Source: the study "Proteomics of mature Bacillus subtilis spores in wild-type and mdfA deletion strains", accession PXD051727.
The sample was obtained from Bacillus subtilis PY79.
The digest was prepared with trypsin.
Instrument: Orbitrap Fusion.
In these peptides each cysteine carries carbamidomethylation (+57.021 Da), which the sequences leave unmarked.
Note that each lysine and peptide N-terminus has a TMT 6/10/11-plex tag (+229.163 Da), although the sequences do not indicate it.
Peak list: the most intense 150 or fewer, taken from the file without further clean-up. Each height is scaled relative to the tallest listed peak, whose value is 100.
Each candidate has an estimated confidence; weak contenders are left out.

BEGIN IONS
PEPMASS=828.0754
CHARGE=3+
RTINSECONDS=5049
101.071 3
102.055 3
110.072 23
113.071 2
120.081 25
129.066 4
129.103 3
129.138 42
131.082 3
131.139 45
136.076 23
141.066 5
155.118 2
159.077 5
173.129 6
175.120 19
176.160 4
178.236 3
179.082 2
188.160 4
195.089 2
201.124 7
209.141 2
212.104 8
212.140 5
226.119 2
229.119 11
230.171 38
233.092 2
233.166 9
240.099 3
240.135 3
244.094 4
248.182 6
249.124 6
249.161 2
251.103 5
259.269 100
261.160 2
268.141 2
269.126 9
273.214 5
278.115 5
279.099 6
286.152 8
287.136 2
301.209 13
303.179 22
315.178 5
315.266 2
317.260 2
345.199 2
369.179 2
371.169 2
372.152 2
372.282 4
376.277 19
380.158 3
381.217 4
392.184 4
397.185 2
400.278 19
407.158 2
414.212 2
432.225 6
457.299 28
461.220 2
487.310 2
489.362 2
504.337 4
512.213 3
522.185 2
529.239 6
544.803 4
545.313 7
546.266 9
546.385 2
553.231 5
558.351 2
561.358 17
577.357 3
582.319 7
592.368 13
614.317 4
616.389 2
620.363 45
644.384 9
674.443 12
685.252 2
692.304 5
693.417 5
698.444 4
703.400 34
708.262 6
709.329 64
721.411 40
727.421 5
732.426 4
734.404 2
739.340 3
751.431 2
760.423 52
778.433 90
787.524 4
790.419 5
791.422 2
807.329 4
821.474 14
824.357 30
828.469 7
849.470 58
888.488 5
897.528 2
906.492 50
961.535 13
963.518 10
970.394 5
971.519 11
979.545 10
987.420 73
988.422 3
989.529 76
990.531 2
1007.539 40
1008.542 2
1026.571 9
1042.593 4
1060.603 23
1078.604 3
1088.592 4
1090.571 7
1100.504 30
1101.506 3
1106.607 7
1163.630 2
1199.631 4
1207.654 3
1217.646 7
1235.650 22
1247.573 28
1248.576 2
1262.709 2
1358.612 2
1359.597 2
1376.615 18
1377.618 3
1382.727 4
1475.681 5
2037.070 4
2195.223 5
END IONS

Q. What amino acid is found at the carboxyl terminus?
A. Arginine, symbol R.

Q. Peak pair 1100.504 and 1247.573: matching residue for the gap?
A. Spacing 147.069 -> phenylalanine (F), residue mass 147.068.

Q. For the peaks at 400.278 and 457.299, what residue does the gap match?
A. A difference of 57.021 is observed; it matches glycine (G), residue mass 57.021.

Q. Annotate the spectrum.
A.
175.120,y1
303.179,y2
432.225,y3
546.266,y4
709.329,y5
824.357,y6
987.420,y7
1100.504,y8
1247.573,y9
1376.615,y10
1475.681,y11
301.209,b1
400.278,b2
457.299,b3
620.363,b4
721.411,b5
778.433,b6
849.470,b7
906.492,b8
1007.539,b9
1106.607,b10
1235.650,b11
1382.727,b12
286.152,y2-NH3
414.212,y3-H2O
529.239,y4-NH3
692.304,y5-NH3
807.329,y6-NH3
970.394,y7-NH3
1358.612,y10-H2O
1359.597,y10-NH3
703.400,b5-H2O
760.423,b6-H2O
888.488,b8-H2O
989.529,b9-H2O
1088.592,b10-H2O
1217.646,b11-H2O
273.214,a1
372.282,a2
592.368,a4
693.417,a5
821.474,a7
979.545,a9
1207.654,a11
129.066,internal GA
131.082,internal TG-CO
141.066,internal TG-H2O
159.077,internal TG
173.129,internal TV-CO
201.124,internal TV
229.119,internal VE
233.166,internal FI-CO
244.094,internal NE
251.103,internal YD-CO
261.160,internal FI
278.115,internal YN
279.099,internal YD
287.136,internal TGAG
372.152,internal NEQ
392.184,internal IYD
407.158,internal YNE
522.185,internal DYNE
101.071,imm(Q)
102.055,imm(E)
120.081,imm(F)
136.076,imm(Y)
230.171,whole tag
129.138,reporter ion
131.139,reporter ion
988.422,y7 13C
990.531,b9-H2O 13C
1008.542,b9 13C
1101.506,y8 13C
1248.576,y9 13C
1377.618,y10 13C

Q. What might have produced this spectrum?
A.
- AVGYTGAGTVEFIYDYNEQR (prob. 0.99)

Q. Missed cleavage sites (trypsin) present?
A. None were missed.

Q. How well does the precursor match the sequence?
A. From the calculated m/z, 828.0744, an error of +1.2 ppm follows.

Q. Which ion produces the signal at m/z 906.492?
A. The identity of the m/z 906.492 peak is b8: the first 8 residues (AVGYTGAG), charge 1+.

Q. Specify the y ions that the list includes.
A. y1, y2, y3, y4, y5, y6, y7, y8, y9, y10 and y11.